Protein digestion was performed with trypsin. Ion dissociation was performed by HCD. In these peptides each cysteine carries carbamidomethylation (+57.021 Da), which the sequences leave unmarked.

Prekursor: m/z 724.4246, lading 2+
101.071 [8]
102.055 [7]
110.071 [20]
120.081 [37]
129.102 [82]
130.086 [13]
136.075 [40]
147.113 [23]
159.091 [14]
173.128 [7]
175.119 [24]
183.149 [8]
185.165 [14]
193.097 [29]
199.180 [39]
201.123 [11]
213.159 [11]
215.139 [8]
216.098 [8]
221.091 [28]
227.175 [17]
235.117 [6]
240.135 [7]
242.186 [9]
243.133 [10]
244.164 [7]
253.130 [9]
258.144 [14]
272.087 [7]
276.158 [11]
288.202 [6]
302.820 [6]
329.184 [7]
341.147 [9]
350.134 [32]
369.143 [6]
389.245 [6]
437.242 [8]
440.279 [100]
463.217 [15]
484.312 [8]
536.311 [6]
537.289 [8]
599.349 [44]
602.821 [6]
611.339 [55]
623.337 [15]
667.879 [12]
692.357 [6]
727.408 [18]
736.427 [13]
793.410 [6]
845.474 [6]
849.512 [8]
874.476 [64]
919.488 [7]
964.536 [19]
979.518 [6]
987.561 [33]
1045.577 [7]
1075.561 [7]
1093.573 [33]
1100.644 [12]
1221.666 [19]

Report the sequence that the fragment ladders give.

The precursor has m/z 724.4246 and charge 2+, which gives a neutral mass of 1446.835 Da.

y series read C-terminus first; origin at water plus a proton (19.018):
y1 147.113: +128.095 = K
y2 276.158: +129.045 = E
y3 389.245: +113.087 = L/I
y4 536.311: +147.066 = F
y5 623.337: +87.026 = S
y6 736.427: +113.090 = L/I
y7 849.512: +113.085 = L/I
y8 964.536: +115.024 = D
y9 1093.573: +129.037 = E
y10 1221.666: +128.093 = K
Subtracting the last y ion from MH+: 226.18 = possibly L/I + L/I

Here is the b series, read from the N-terminus and starting from a proton (1.007):
b2 227.175: +226.168 = possibly L/I + L/I
b4 484.312: +257.137 = a gap that may be E + K, or R + T (this step gives no order)
b5 599.349: +115.037 = D

That gives [226.168 Da]KEDLLSFLEK; these steps do not settle the rest. L stands for leucine or isoleucine, which have the same mass.

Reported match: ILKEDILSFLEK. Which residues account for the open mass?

226.168 Da is IL, whose residues add up to 226.168.
Peptide mass: 1446.833 Da (calculated).

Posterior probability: 99%
Identified fragments: Imm-E (102.055) | Imm-F (120.081) | y1-H2O (129.102) | y1-NH3 (130.086) | y1 (147.113) | a2 (199.180) | b2 (227.175) | y2-H2O (258.144) | y2 (276.158) | y3 (389.245) | b4 (484.312) | y4 (536.311) | b5 (599.349) | y10-NH3 2+ (602.821) | y10 2+ (611.339) | y5 (623.337) | y11 2+ (667.879) | y6 (736.427) | y7 (849.512) | y8 (964.536) | y9-H2O (1075.561) | y9 (1093.573) | y10 (1221.666)